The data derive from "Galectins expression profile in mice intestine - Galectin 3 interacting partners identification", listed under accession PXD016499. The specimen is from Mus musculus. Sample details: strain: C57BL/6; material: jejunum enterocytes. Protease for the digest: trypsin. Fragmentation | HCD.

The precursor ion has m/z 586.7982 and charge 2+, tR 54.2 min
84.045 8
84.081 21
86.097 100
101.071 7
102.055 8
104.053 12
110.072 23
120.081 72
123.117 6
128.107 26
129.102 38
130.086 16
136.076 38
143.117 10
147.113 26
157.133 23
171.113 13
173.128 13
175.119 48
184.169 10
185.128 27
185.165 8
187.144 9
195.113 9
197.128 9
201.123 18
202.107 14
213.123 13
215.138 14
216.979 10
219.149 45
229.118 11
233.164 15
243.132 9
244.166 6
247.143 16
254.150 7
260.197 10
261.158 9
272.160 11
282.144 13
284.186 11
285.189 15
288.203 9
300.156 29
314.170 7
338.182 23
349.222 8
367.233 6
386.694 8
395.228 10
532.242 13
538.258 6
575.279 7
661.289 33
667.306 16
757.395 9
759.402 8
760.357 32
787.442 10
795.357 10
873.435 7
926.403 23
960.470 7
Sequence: (ac)-LGSLVENNER, probability 80%
Assigned peaks:
84.045 8 E-18 immonium
84.081 21 none
86.097 100 L/I immonium
101.071 7 none
102.055 8 E immonium
104.053 12 none
110.072 23 none
120.081 72 none
123.117 6 none
128.107 26 a1
129.102 38 none
130.086 16 none
136.076 38 none
143.117 10 none
147.113 26 none
157.133 23 none
171.113 13 none
173.128 13 none
175.119 48 y1
184.169 10 none
185.128 27 a2
185.165 8 none
187.144 9 none
195.113 9 b2-18
197.128 9 none
201.123 18 none
202.107 14 none
213.123 13 b2
215.138 14 none
216.979 10 none
219.149 45 none
229.118 11 none
233.164 15 none
243.132 9 none
244.166 6 none
247.143 16 none
254.150 7 none
260.197 10 none
261.158 9 none
272.160 11 a3
282.144 13 b3-18
284.186 11 none
285.189 15 none
288.203 9 none
300.156 29 b3
314.170 7 none
338.182 23 none
349.222 8 none
367.233 6 none
386.694 8 none
395.228 10 b4-18
532.242 13 y4
538.258 6 none
575.279 7 none
661.289 33 y5
667.306 16 none
757.395 9 none
759.402 8 none
760.357 32 y6
787.442 10 none
795.357 10 none
873.435 7 y7
926.403 23 none
960.470 7 y8